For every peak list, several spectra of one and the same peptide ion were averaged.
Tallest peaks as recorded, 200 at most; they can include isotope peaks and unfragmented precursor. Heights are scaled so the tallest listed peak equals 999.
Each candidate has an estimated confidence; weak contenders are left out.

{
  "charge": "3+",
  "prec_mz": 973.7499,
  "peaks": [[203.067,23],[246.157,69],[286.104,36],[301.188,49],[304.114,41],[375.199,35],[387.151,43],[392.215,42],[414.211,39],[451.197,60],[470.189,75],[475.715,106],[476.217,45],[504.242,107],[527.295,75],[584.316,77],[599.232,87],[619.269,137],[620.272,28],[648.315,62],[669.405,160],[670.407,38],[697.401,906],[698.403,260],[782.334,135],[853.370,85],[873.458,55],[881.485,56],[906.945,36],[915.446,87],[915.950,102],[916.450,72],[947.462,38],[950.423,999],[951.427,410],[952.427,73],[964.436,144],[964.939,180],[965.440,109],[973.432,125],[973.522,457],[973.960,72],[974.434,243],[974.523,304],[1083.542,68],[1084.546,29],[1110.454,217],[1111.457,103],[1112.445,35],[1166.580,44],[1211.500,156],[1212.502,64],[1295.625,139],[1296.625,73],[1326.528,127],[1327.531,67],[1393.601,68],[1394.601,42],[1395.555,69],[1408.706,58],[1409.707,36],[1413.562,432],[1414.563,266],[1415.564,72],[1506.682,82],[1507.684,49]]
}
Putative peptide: REQLGLPSSDT[Phospho]EISDTC[Carbamidomethyl]PAYDEEAR [0.80] or REQLGLPSS[Phospho]DTEISDTC[Carbamidomethyl]PAYDEEAR [0.15]
Fragment assignments for the first candidate: 950.42: y8, 697.40: b6, 1413.56: y12, 951.43: y8 iso1, 1414.56: y12 iso1, 698.40: b6 iso1, 1110.45: y9, 669.41: a6, 1211.50: y10, 1295.63: b12-H3PO4, 619.27: y5, 782.33: y6, 1326.53: y11, 504.24: y4, 475.72: y8 2+, 1111.46: y9 iso1, 853.37: y7, 1506.68: b13, 584.32: b5, 527.30: b4, 952.43: y8 iso2, 1296.63: b12-H3PO4 iso1, 1415.56: y12 iso2, 1395.56: y12-H2O, 246.16: y2, 1393.60: b12, 1083.54: b10, 1327.53: y11 iso1, 1212.50: y10 iso1, 648.32: b12-H3PO4 2+, 1408.71: b13-H3PO4, 881.49: b8, 1507.68: b13 iso1, 476.22: y8 2+ iso1, 1166.58: b11-H3PO4, 387.15: internal-PSSD, 1394.60: b12 iso1, 304.11: internal-SDT, 414.21: b3, 670.41: a6 iso1, 286.10: internal-SDT-H2O, 1409.71: b13-H3PO4 iso1, 375.20: y3, 1112.45: y9 iso2, 1084.55: b10 iso1, 620.27: y5 iso1, 203.07: internal-SD

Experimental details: The sample was sourced from Escherichia coli. The spectra were recorded with HCD fragmentation.